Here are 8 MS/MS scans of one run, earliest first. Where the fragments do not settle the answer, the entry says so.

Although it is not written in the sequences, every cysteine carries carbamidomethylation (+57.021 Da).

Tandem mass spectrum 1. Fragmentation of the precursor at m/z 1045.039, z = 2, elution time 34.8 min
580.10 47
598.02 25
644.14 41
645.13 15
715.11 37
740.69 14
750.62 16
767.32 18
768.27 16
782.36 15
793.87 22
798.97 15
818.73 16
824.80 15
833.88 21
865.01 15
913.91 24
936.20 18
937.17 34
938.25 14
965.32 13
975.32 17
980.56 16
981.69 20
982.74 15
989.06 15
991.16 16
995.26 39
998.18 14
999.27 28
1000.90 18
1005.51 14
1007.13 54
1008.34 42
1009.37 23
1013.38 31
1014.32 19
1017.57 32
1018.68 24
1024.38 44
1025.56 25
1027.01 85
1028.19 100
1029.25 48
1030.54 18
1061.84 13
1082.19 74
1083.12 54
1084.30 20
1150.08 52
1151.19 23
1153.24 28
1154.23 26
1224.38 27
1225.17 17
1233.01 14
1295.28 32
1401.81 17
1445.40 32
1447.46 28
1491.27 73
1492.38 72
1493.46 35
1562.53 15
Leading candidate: VGAGGGGAAPVAAAPAGAAAPAAEEK
Confidence: 0.80
Runners-up: none in contention
Fragment assignments:
580.10 47 b9-18
598.02 25 b9
644.14 41 y6
645.13 15 y6+i
715.11 37 y7
740.69 14 ?
750.62 16 ?
767.32 18 ?
768.27 16 ?
782.36 15 ?
793.87 22 ?
798.97 15 ?
818.73 16 ?
824.80 15 ?
833.88 21 ?
865.01 15 b12
913.91 24 ?
936.20 18 b13
937.17 34 ?
938.25 14 ?
965.32 13 ?
975.32 17 ?
980.56 16 ?
981.69 20 ?
982.74 15 ?
989.06 15 b14-18
991.16 16 ?
995.26 39 y25^2
998.18 14 ?
999.27 28 ?
1000.90 18 ?
1005.51 14 ?
1007.13 54 b14
1008.34 42 ?
1009.37 23 ?
1013.38 31 ?
1014.32 19 ?
1017.57 32 ?
1018.68 24 ?
1024.38 44 ?
1025.56 25 ?
1027.01 85 ?
1028.19 100 ?
1029.25 48 ?
1030.54 18 ?
1061.84 13 ?
1082.19 74 y12
1083.12 54 y12+i
1084.30 20 ?
1150.08 52 ?
1151.19 23 ?
1153.24 28 y13
1154.23 26 y13+i
1224.38 27 y14
1225.17 17 ?
1233.01 14 ?
1295.28 32 y15
1401.81 17 ?
1445.40 32 b20
1447.46 28 ?
1491.27 73 ?
1492.38 72 ?
1493.46 35 ?
1562.53 15 y18

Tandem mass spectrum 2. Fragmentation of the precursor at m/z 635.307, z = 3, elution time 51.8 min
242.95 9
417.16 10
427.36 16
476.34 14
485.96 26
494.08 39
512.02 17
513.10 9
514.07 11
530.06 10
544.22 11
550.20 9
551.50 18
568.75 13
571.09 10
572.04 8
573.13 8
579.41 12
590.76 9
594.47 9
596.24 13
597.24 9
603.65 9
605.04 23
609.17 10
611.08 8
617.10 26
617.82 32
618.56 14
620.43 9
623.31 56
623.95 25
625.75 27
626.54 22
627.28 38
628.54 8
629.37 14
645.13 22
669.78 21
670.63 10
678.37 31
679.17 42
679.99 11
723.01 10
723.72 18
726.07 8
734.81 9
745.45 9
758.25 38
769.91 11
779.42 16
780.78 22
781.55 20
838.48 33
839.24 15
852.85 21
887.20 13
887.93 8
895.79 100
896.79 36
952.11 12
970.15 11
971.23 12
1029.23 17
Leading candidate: LN[Deamidated]DDGTVHVLNETFSGGK
Confidence: 0.95
Runners-up: none in contention
Fragment assignments:
242.95 9 ?
417.16 10 ?
427.36 16 b8^2
476.34 14 ?
485.96 26 ?
494.08 39 ?
512.02 17 ?
513.10 9 ?
514.07 11 ?
530.06 10 ?
544.22 11 ?
550.20 9 ?
551.50 18 ?
568.75 13 ?
571.09 10 ?
572.04 8 ?
573.13 8 ?
579.41 12 ?
590.76 9 ?
594.47 9 ?
596.24 13 y6
597.24 9 ?
603.65 9 ?
605.04 23 ?
609.17 10 ?
611.08 8 ?
617.10 26 b6
617.82 32 ?
618.56 14 ?
620.43 9 ?
623.31 56 ?
623.95 25 ?
625.75 27 ?
626.54 22 ?
627.28 38 ?
628.54 8 ?
629.37 14 precursor-18^3
645.13 22 ?
669.78 21 ?
670.63 10 ?
678.37 31 ?
679.17 42 ?
679.99 11 ?
723.01 10 ?
723.72 18 y14^2
726.07 8 ?
734.81 9 ?
745.45 9 ?
758.25 38 ?
769.91 11 ?
779.42 16 ?
780.78 22 y15^2
781.55 20 ?
838.48 33 y16^2
839.24 15 ?
852.85 21 ?
887.20 13 ?
887.93 8 ?
895.79 100 y17^2
896.79 36 ?
952.11 12 ?
970.15 11 ?
971.23 12 ?
1029.23 17 ?

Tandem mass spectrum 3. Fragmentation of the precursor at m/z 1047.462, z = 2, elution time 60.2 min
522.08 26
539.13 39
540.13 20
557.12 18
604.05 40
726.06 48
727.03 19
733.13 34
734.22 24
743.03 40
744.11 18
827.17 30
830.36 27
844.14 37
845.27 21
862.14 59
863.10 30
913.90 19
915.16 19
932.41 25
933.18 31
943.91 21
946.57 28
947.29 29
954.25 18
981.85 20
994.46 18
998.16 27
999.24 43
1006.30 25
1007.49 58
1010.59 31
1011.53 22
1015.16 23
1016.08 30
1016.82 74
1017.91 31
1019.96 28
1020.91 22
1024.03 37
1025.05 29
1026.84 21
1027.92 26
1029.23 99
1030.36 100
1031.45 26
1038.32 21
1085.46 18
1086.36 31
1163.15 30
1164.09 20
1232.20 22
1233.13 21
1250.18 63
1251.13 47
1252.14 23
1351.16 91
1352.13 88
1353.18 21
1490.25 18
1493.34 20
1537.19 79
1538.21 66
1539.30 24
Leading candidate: DNLTLWTSDN[Deamidated]AEEGGDDIK
Confidence: 0.85
Runners-up: none in contention
Fragment assignments:
522.08 26 ?
539.13 39 b5-18
540.13 20 ?
557.12 18 b5
604.05 40 y6
726.06 48 b6-17
727.03 19 b6-17+i
733.13 34 y7
734.22 24 ?
743.03 40 b6
744.11 18 b6+i
827.17 30 b7-17
830.36 27 ?
844.14 37 b7
845.27 21 b7+i
862.14 59 y8
863.10 30 y8+i
913.90 19 ?
915.16 19 y9-18
932.41 25 ?
933.18 31 y9
943.91 21 ?
946.57 28 ?
947.29 29 ?
954.25 18 ?
981.85 20 ?
994.46 18 ?
998.16 27 ?
999.24 43 ?
1006.30 25 ?
1007.49 58 ?
1010.59 31 ?
1011.53 22 ?
1015.16 23 ?
1016.08 30 ?
1016.82 74 ?
1017.91 31 ?
1019.96 28 ?
1020.91 22 ?
1024.03 37 ?
1025.05 29 ?
1026.84 21 ?
1027.92 26 ?
1029.23 99 ?
1030.36 100 ?
1031.45 26 ?
1038.32 21 precursor-18^2
1085.46 18 ?
1086.36 31 ?
1163.15 30 y11
1164.09 20 y11+i
1232.20 22 b11
1233.13 21 b11+i
1250.18 63 y12
1251.13 47 y12+i
1252.14 23 ?
1351.16 91 y13
1352.13 88 y13+i
1353.18 21 ?
1490.25 18 b13
1493.34 20 ?
1537.19 79 y14
1538.21 66 y14+i
1539.30 24 ?

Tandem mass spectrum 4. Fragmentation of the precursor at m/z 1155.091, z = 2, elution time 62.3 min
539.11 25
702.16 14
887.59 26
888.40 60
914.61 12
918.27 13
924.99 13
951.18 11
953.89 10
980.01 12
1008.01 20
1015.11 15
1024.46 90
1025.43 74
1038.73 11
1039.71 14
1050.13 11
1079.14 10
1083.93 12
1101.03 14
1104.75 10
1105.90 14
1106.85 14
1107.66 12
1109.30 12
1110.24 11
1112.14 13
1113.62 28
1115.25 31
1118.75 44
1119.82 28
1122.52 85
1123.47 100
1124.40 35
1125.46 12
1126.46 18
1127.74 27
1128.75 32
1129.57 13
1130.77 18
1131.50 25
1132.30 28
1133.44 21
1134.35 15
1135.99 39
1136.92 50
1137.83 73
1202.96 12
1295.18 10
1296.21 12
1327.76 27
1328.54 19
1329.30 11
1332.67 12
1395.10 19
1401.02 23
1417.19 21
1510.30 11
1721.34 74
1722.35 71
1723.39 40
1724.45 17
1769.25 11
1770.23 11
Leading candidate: M[Oxidation]IPTKPMVVETFSEYPPLGR as its M+1 isotope
Confidence: 0.75
Runners-up: none in contention
Fragment assignments:
539.11 25 y5
702.16 14 y6
887.59 26 ?
888.40 60 ?
914.61 12 b8
918.27 13 y8
924.99 13 ?
951.18 11 ?
953.89 10 ?
980.01 12 ?
1008.01 20 ?
1015.11 15 ?
1024.46 90 y18^2
1025.43 74 ?
1038.73 11 ?
1039.71 14 ?
1050.13 11 ?
1079.14 10 ?
1083.93 12 ?
1101.03 14 ?
1104.75 10 ?
1105.90 14 ?
1106.85 14 ?
1107.66 12 ?
1109.30 12 ?
1110.24 11 ?
1112.14 13 ?
1113.62 28 ?
1115.25 31 ?
1118.75 44 ?
1119.82 28 ?
1122.52 85 ?
1123.47 100 ?
1124.40 35 ?
1125.46 12 ?
1126.46 18 ?
1127.74 27 ?
1128.75 32 ?
1129.57 13 ?
1130.77 18 ?
1131.50 25 ?
1132.30 28 ?
1133.44 21 ?
1134.35 15 ?
1135.99 39 ?
1136.92 50 ?
1137.83 73 ?
1202.96 12 ?
1295.18 10 ?
1296.21 12 ?
1327.76 27 ?
1328.54 19 ?
1329.30 11 ?
1332.67 12 ?
1395.10 19 ?
1401.02 23 ?
1417.19 21 ?
1510.30 11 ?
1721.34 74 ?
1722.35 71 ?
1723.39 40 ?
1724.45 17 ?
1769.25 11 ?
1770.23 11 ?

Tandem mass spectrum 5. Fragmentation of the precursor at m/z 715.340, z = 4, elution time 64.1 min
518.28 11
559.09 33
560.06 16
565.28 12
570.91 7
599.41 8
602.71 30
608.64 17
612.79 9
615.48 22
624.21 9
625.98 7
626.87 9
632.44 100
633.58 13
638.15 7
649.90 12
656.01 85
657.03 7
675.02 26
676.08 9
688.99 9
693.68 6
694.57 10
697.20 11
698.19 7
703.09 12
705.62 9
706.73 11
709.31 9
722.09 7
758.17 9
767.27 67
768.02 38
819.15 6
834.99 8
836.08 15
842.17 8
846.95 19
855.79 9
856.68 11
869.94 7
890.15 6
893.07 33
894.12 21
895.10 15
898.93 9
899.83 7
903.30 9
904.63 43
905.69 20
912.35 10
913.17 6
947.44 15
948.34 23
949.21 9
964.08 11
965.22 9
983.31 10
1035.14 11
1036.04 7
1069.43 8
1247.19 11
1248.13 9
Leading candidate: VGGLN[Deamidated]HSHATQDLYESIAAGNYPEWK
Confidence: 0.55
Runners-up: VGGLNHSHATQ[Deamidated]DLYESIAAGNYPEWK, 0.20; VGGLNHSHATQDLYESIAAGN[Deamidated]YPEWK, 0.05
Fragment assignments (top candidate):
518.28 11 y9^2
559.09 33 y4
560.06 16 y4+i
565.28 12 ?
570.91 7 b16^3
599.41 8 ?
602.71 30 ?
608.64 17 ?
612.79 9 ?
615.48 22 ?
624.21 9 ?
625.98 7 ?
626.87 9 ?
632.44 100 b18^3
633.58 13 ?
638.15 7 a7
649.90 12 ?
656.01 85 b19^3
657.03 7 ?
675.02 26 b20^3
676.08 9 ?
688.99 9 ?
693.68 6 ?
694.57 10 ?
697.20 11 ?
698.19 7 ?
703.09 12 ?
705.62 9 ?
706.73 11 ?
709.31 9 ?
722.09 7 y5
758.17 9 ?
767.27 67 b22^3
768.02 38 ?
819.15 6 y6-17
834.99 8 ?
836.08 15 y6
842.17 8 ?
846.95 19 ?
855.79 9 b16^2
856.68 11 ?
869.94 7 ?
890.15 6 ?
893.07 33 y7
894.12 21 y7+i
895.10 15 ?
898.93 9 ?
899.83 7 ?
903.30 9 b17-18^2
904.63 43 b25^3
905.69 20 ?
912.35 10 b17^2
913.17 6 ?
947.44 15 ?
948.34 23 ?
949.21 9 ?
964.08 11 y8
965.22 9 ?
983.31 10 b19^2
1035.14 11 y9
1036.04 7 y9+i
1069.43 8 ?
1247.19 11 ?
1248.13 9 ?

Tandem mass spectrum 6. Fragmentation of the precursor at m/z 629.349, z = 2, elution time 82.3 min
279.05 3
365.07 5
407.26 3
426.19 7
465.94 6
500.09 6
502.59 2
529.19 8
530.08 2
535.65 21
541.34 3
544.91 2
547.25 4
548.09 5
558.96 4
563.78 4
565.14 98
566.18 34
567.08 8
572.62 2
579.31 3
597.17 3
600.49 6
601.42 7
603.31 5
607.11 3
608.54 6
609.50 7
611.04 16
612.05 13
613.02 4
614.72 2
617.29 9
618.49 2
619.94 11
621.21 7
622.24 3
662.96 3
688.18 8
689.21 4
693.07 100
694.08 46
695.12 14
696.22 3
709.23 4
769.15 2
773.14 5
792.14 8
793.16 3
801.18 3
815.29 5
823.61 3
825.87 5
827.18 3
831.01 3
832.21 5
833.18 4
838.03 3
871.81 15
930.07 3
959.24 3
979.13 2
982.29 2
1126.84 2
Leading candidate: TVPPAVPGIM[Oxidation]FL
Confidence: 0.50
Runners-up: none in contention
Fragment assignments:
279.05 3 y2
365.07 5 ?
407.26 3 ?
426.19 7 ?
465.94 6 b5
500.09 6 ?
502.59 2 ?
529.19 8 ?
530.08 2 ?
535.65 21 ?
541.34 3 ?
544.91 2 ?
547.25 4 ?
548.09 5 ?
558.96 4 ?
563.78 4 ?
565.14 98 b6
566.18 34 b6+i
567.08 8 ?
572.62 2 ?
579.31 3 ?
597.17 3 ?
600.49 6 ?
601.42 7 ?
603.31 5 ?
607.11 3 ?
608.54 6 ?
609.50 7 ?
611.04 16 ?
612.05 13 ?
613.02 4 ?
614.72 2 ?
617.29 9 ?
618.49 2 ?
619.94 11 precursor-18^2
621.21 7 ?
622.24 3 ?
662.96 3 ?
688.18 8 ?
689.21 4 ?
693.07 100 y6
694.08 46 y6+i
695.12 14 ?
696.22 3 ?
709.23 4 ?
769.15 2 ?
773.14 5 ?
792.14 8 y7
793.16 3 y7+i
801.18 3 ?
815.29 5 ?
823.61 3 ?
825.87 5 ?
827.18 3 ?
831.01 3 ?
832.21 5 b9
833.18 4 b9+i
838.03 3 ?
871.81 15 ?
930.07 3 ?
959.24 3 ?
979.13 2 ?
982.29 2 ?
1126.84 2 ?

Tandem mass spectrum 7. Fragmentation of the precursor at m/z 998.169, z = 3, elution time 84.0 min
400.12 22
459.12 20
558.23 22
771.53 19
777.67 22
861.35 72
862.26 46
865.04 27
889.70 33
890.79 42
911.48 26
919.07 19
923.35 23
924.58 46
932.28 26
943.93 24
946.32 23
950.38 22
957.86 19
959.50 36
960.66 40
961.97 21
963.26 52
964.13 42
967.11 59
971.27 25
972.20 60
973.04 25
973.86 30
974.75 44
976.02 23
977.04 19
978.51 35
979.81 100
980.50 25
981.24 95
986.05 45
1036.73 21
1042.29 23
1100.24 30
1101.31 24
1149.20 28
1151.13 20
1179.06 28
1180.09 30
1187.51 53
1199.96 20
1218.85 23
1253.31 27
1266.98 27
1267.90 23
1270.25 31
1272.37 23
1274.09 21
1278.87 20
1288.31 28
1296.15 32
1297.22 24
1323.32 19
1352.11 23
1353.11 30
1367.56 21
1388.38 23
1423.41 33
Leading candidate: SGAAISMPGM[Oxidation]MDTVLNLGLNDEVVTGLAAK as its M+1 isotope
Confidence: 0.20
Runners-up: SGAAISMPGMM[Oxidation]DTVLNLGLNDEVVTGLAAK as its M+1 isotope, 0.10
Fragment assignments (top candidate):
400.12 22 b5
459.12 20 ?
558.23 22 ?
771.53 19 ?
777.67 22 ?
861.35 72 ?
862.26 46 ?
865.04 27 ?
889.70 33 ?
890.79 42 ?
911.48 26 ?
919.07 19 ?
923.35 23 ?
924.58 46 ?
932.28 26 ?
943.93 24 ?
946.32 23 ?
950.38 22 ?
957.86 19 ?
959.50 36 ?
960.66 40 ?
961.97 21 ?
963.26 52 ?
964.13 42 ?
967.11 59 ?
971.27 25 ?
972.20 60 ?
973.04 25 ?
973.86 30 ?
974.75 44 ?
976.02 23 ?
977.04 19 ?
978.51 35 ?
979.81 100 ?
980.50 25 ?
981.24 95 ?
986.05 45 ?
1036.73 21 ?
1042.29 23 ?
1100.24 30 ?
1101.31 24 ?
1149.20 28 ?
1151.13 20 ?
1179.06 28 ?
1180.09 30 ?
1187.51 53 y23^2
1199.96 20 ?
1218.85 23 ?
1253.31 27 y24^2
1266.98 27 b25^2
1267.90 23 ?
1270.25 31 ?
1272.37 23 ?
1274.09 21 ?
1278.87 20 ?
1288.31 28 ?
1296.15 32 ?
1297.22 24 ?
1323.32 19 ?
1352.11 23 b27^2
1353.11 30 y26^2
1367.56 21 ?
1388.38 23 ?
1423.41 33 b29^2

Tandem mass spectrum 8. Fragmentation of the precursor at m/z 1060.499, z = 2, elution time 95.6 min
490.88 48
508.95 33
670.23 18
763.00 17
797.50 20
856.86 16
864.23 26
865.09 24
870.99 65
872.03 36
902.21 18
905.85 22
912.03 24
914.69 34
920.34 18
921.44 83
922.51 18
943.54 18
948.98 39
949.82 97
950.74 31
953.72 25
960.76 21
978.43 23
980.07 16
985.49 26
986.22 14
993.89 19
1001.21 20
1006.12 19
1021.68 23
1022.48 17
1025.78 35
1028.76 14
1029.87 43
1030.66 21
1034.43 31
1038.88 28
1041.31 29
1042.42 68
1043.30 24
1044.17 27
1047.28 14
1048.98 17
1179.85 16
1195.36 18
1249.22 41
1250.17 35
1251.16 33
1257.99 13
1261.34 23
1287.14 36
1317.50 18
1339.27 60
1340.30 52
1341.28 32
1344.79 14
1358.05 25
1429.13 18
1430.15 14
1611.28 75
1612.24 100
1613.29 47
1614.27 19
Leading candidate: none found

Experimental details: Proteolysis was carried out with trypsin. Method used for fragmentation: CID. Fragment tolerance: 0.5 m/z.